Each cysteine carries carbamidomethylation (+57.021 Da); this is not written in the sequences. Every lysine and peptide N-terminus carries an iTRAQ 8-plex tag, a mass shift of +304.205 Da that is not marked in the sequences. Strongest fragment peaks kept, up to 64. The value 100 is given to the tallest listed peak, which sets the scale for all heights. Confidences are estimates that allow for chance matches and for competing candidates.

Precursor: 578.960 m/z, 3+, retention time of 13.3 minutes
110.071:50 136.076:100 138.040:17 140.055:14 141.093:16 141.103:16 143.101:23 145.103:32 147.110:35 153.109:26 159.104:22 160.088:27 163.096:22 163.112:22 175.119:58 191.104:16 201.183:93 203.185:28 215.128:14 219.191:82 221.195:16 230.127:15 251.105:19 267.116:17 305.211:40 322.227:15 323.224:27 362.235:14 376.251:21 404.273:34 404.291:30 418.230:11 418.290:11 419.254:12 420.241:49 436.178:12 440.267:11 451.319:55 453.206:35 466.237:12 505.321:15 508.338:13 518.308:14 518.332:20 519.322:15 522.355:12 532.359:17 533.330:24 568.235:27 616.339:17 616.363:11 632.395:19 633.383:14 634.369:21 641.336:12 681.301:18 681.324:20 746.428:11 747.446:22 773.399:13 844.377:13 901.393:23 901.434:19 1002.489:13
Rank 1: VNNTTGYIDYDR (99%)
Theoretical neutral mass: 1733.8527 Da | Bonds covered: 8 of 11 | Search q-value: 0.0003 | Observed mass: 1733.858 Da
Ions assigned:
ion	m/z
Imm-Y	136.076
y1	175.119
cleaved tag	305.211
b1	404.273
y3-NH3	436.178
y3	453.206
b2	518.332
y4	568.235
y5	681.324
y6	844.377
y7	901.393

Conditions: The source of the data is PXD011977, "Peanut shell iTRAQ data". Organism(s): Arachis hypogaea. The sample: run type: fraction series; material: shell; extract: high-pH reversed-phase peptide fraction; itraq channels: mixed treatment conditions. Digestion was done with trypsin. Instrument = TripleTOF 5600.